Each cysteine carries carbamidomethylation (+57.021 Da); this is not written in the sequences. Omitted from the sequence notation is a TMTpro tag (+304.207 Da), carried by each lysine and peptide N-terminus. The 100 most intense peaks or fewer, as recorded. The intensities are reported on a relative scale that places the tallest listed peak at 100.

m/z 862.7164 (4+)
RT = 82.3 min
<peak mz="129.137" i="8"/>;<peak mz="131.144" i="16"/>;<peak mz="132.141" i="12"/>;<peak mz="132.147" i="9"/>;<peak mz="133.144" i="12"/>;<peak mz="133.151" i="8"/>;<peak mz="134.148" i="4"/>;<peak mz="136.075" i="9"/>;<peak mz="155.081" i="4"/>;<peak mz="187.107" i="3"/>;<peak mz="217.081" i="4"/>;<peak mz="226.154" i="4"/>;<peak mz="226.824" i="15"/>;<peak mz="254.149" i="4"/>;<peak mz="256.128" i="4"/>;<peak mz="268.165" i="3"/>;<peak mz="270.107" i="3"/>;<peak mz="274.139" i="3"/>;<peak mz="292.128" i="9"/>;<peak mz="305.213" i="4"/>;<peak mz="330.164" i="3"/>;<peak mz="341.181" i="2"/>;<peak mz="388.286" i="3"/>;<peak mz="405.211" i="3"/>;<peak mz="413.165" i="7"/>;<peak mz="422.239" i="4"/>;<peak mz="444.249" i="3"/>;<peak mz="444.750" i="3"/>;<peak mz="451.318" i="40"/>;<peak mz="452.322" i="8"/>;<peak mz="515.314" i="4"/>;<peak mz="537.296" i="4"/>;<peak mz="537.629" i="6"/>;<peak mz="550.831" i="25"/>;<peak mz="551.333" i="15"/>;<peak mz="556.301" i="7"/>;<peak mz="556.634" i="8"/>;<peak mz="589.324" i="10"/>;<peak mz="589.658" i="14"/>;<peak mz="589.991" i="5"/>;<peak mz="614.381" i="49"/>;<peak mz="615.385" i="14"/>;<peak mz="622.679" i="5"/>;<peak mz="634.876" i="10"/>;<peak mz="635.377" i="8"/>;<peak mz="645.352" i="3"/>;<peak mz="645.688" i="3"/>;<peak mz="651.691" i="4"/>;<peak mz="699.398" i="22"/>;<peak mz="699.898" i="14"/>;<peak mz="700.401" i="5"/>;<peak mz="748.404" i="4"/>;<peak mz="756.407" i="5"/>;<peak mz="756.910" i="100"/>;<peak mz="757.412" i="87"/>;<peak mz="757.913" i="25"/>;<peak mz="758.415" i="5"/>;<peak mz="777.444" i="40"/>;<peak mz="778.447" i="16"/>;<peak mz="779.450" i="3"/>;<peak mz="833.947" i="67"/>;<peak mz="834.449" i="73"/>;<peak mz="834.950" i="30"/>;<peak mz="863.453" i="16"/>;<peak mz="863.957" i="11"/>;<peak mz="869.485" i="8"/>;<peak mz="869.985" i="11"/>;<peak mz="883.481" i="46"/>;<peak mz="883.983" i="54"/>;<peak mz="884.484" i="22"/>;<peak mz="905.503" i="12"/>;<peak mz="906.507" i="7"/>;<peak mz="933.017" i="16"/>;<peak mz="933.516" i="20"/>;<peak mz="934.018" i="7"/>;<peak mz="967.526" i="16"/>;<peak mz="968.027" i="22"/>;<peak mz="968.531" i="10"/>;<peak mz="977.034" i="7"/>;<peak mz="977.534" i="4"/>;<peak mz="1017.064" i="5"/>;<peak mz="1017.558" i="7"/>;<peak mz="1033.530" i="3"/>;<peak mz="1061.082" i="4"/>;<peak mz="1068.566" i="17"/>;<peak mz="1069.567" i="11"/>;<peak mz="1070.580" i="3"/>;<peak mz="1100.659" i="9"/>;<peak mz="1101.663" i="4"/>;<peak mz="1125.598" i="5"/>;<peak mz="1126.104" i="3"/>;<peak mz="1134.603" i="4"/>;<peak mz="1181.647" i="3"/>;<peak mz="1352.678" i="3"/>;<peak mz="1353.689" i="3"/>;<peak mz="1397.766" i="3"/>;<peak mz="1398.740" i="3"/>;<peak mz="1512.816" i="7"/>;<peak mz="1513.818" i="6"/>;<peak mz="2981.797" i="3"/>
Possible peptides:
  KEYAPAEDPGVVSVSEIYQYYK (confidence 99%)
Modified residues: only the fixed ones
Intensity explained: 85%
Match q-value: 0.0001
Observed mass: 3446.836 Da
Residues the ladder does not order: K1-Y3, P5-A6, P9-G10, S13-E16
Peak assignments:
| m/z | ion |
|---|---|
| 756.910 | b8 2+ |
| 757.412 | b8 2+ isotope |
| 834.449 | b10 2+ isotope |
| 833.947 | b10 2+ |
| 883.983 | b11 2+ isotope |
| 614.381 | y2 |
| 883.481 | b11 2+ |
| 451.318 | y1 |
| 777.444 | y3 |
| 834.950 | b10 2+ 2nd isotope |
| 757.913 | b8 2+ 2nd isotope |
| 550.831 | b4 2+ |
| 968.027 | b13-NH3 2+ |
| 699.398 | b7 2+ |
| 884.484 | b11 2+ 2nd isotope |
| 933.516 | b12 2+ isotope |
| 1068.566 | y5 |
| 933.017 | b12 2+ |
| 131.144 | reporter |
| 967.526 | b13-H2O 2+ |
| 778.447 | y3 isotope |
| 551.333 | b4 2+ isotope |
| 615.385 | y2 isotope |
| 699.898 | b7 2+ isotope |
| 905.503 | y4 |
| 133.144 | reporter |
| 132.141 | reporter |
| 1069.567 | y5 isotope |
| 634.876 | b6 2+ |
| 968.531 | b13-NH3 2+ isotope |
| 132.147 | reporter |
| 136.075 | imm. Y |
| 1100.659 | b4 |
| 292.128 | internal YQ |
| 635.377 | b6 2+ isotope |
| 133.151 | reporter |
| 129.137 | reporter |
| 452.322 | y1 isotope |
| 934.018 | b12 2+ 2nd isotope |
| 1512.816 | b8 |
| 1017.558 | b14-NH3 2+ |
| 413.165 | internal PAED |
| 906.507 | y4 isotope |
| 1513.818 | b8 isotope |
| 1125.598 | b16-NH3 2+ |
| 700.401 | b7 2+ 2nd isotope |
| 758.415 | b8 2+ 3rd isotope |
| 1017.064 | b14-H2O 2+ |
| 1101.663 | b4 isotope |
| 134.148 | reporter |
| 217.081 | internal SE |
| 256.128 | internal SVS-H2O |
| 515.314 | b3 2+ |
| 254.149 | internal PGV |
| 748.404 | b8-NH3 2+ |
| 155.081 | internal PG |
| 305.213 | cleaved tag |
| 330.164 | internal SEI |
| 1070.580 | y5 2nd isotope |
| 1181.647 | y6 |
| 270.107 | internal DPG |
| 187.107 | internal VS |
| 405.211 | internal IYQ |
| 779.450 | y3 2nd isotope |
| 1126.104 | b16-NH3 2+ isotope |
| 274.139 | internal SVS |

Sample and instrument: Digestion was done with trypsin. Measurements were performed with Orbitrap Fusion Lumos as the instrument.